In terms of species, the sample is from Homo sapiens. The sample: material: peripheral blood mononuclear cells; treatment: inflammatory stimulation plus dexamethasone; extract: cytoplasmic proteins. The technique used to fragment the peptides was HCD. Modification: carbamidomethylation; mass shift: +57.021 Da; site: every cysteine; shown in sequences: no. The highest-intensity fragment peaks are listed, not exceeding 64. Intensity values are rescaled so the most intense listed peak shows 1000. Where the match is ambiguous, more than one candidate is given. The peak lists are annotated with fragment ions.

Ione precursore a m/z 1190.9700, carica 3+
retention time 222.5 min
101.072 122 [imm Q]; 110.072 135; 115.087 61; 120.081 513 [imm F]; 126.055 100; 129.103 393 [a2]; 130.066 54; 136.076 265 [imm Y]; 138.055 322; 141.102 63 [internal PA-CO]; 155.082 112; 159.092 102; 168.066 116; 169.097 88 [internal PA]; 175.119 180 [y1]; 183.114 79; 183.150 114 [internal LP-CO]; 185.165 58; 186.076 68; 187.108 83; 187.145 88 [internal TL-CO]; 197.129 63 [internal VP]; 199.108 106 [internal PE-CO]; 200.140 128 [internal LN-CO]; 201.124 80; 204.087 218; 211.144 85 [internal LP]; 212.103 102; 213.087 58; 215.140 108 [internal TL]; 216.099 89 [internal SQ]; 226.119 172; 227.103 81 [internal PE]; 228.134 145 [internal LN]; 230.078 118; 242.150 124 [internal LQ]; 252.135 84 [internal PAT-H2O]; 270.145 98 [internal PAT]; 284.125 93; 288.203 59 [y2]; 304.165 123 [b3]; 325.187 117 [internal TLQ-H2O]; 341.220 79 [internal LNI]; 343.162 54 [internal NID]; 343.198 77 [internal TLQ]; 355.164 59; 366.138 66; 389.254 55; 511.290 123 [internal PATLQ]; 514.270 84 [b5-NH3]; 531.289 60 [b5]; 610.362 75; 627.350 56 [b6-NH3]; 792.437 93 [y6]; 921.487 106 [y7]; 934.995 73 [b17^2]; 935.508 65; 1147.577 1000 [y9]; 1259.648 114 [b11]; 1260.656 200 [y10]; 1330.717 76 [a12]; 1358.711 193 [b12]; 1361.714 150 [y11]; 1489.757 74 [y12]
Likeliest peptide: VGFLNIDESQRVPATLQVLQTLPEENYQVLR as its M+1 isotope (highly likely)
Modifications: none
Elemental formula: C159H257N43O50
Share of listed intensity explained: 70%
Cleavages seen: 13 of 30
Protein match: Rho GTPase-activating protein 1 (ARHGAP1, Q07960)
Protein positions: 339-369
Neutral mass: 3569.888 Da (M+1 peak)